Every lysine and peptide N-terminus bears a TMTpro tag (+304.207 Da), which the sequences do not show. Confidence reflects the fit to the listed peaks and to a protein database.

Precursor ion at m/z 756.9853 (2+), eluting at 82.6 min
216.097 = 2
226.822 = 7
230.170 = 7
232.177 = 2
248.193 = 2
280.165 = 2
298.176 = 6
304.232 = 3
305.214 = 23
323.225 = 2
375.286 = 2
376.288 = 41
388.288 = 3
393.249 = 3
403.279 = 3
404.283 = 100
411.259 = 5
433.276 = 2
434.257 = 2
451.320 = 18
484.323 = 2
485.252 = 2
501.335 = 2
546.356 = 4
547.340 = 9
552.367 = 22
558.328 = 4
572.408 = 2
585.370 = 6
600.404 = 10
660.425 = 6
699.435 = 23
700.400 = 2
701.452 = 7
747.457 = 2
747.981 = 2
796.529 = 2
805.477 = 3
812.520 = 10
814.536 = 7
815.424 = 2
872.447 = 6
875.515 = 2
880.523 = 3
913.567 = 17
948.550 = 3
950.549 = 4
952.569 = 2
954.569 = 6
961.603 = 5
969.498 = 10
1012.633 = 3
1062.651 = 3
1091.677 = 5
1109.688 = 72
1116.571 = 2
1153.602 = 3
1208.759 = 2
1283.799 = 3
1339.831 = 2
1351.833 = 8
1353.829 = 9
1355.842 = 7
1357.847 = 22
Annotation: 451.320: y_1+ +K | 552.367: y_2+ +T | 699.435: y_3+ +F | 812.520: y_4+ +L | 913.567: y_5+ +T | 1012.633: y_6+ +V | 1109.688: y_7+ +P | 404.283: b_1+ +V | 501.335: b_2+ +P | 600.404: b_3+ +V | 701.452: b_4+ +T | 814.536: b_5+ +L | 961.603: b_6+ +F | 1062.651: b_7+ +T | 1091.677: y_7-H2O+ | 796.529: b_5-H2O+ | 376.288: a_1+ | 572.408: a_3+ | 747.981: parent-H2O++ | 280.165: internal PVT-H2O | 298.176: internal PVT | 411.259: internal PVTL | 558.328: internal PVTLF | 305.214: whole tag
Proposed peptide: VPVTLFTK
ID confidence: confident
Modified residues: only the fixed ones | Elemental formula: C60[13C]14H123N11[15N]4O17 | Theoretical neutral mass: 1511.9572 Da | Bonds covered: 7 of 7 | Precursor neutral mass: 1511.956 Da
Probable co-eluting peptide: ELLSQYDFPGDDTPIVR, charge 3, m/z 757.06; its peaks: 484.323: y_4+ | 547.340: b_2+ | 585.370: y_5+ | 660.425: b_3+ | 700.400: y_6+ | 747.457: b_4+ | 815.424: y_7+ | 872.447: y_8+ | 875.515: b_5+ | 969.498: y_9+ | 1116.571: y_10+ | 1153.602: b_7+

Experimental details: Protein cleavage by trypsin. Acquisition was done on Orbitrap Fusion Lumos.